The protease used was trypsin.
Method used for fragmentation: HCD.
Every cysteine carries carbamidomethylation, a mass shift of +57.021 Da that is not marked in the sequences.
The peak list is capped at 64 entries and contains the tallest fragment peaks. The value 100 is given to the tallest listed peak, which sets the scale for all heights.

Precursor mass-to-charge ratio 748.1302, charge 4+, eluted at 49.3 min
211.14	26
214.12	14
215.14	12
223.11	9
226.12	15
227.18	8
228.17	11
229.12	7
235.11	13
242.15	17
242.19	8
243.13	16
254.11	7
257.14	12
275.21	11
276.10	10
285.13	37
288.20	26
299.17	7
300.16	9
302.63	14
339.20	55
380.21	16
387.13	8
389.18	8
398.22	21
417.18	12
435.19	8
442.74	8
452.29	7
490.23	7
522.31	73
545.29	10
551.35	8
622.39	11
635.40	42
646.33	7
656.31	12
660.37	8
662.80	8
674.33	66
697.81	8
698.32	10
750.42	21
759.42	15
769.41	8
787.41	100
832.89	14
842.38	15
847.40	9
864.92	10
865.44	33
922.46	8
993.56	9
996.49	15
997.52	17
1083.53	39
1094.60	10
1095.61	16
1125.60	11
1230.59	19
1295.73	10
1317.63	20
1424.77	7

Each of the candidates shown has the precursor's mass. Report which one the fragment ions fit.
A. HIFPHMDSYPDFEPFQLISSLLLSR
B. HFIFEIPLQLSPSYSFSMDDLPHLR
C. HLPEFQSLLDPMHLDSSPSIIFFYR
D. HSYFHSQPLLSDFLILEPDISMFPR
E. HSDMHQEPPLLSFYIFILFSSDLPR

(B)
Ion types: b and y; matched: 1 for A, 17 for B, 1 for C, 1 for D and 1 for E.

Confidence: 99%
Ion assignments: internal IP = 211.14, internal EI-28 = 215.14, internal DL = 229.12, internal SF = 235.11, internal LQ = 242.15, internal EI = 243.13, a2 = 257.14, b2 = 285.13, y2 = 288.20, internal PLQ = 339.20, b3-18 = 380.21, b3 = 398.22, internal SPSY = 435.19, b7(2+) = 442.74, internal IPLQ = 452.29, y4 = 522.31, b4 = 545.29, y5 = 635.40, a5 = 646.33, b5-18 = 656.31, b5 = 674.33, y6 = 750.42, a6 = 759.42, b6-18 = 769.41, b6 = 787.41, y14(2+) = 832.89, y7 = 865.44, y8 = 996.49, y9 = 1083.53, b9 = 1125.60, y10 = 1230.59, y11 = 1317.63